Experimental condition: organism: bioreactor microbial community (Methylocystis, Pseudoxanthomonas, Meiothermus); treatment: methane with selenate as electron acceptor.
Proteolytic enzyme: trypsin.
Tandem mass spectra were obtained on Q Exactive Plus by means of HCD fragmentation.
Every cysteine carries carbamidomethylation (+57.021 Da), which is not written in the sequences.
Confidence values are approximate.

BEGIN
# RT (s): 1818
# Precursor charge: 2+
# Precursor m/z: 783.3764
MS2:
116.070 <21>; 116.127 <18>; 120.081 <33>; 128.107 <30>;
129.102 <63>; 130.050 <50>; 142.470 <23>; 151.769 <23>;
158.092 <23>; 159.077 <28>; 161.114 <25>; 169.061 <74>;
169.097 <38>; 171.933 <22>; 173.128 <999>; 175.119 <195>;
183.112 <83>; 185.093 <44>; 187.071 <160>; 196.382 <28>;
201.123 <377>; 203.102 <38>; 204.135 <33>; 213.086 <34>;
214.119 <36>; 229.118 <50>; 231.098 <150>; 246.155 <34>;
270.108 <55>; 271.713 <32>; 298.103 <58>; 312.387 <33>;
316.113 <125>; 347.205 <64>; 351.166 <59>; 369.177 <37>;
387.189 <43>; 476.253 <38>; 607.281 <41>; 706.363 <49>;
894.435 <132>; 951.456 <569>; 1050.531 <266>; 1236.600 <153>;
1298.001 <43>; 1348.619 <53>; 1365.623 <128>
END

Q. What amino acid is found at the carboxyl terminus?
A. Arginine, i.e. R.

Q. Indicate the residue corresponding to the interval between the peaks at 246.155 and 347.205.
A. The gap comes to 101.050. The residue that fits is threonine (T), residue mass 101.048.

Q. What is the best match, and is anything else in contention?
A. TVEGEVGSTVMETAR - very high

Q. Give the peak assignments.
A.
173.128 a2
951.456 y9
201.123 b2
1050.531 y10
175.119 y1
187.071 internal-EG
1236.600 y12
231.098 internal-ET
894.435 y8
1365.623 y13
316.113 internal-EGE
183.112 b2-H2O
169.061 internal-EG-H2O
347.205 y3
298.103 internal-EGE-H2O
1348.619 y13-NH3
229.118 internal-VE
706.363 y6
387.189 b4
607.281 y5
203.102 internal-ET-CO
476.253 y4
369.177 b4-H2O
213.086 internal-ET-H2O
246.155 y2
159.077 internal-EG-CO
158.092 y1-NH3